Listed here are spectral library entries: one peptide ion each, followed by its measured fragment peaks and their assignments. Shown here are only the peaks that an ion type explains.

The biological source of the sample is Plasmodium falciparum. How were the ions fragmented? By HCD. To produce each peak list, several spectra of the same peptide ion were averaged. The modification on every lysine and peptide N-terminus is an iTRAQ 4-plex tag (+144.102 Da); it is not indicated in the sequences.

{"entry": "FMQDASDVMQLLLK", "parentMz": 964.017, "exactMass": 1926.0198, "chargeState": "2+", "mz": [145.108, 291.215, 404.299, 517.382, 551.276, 630.464, 666.304, 737.342, 889.567, 939.398, 1038.469], "h": [25, 100, 61, 39, 20, 23, 64, 11, 14, 26, 8], "ion": ["cleaved tag", "y1", "y2", "y3", "b3", "y4", "b4", "b5", "y6", "b7", "b8"]}
Estimated probability: 99%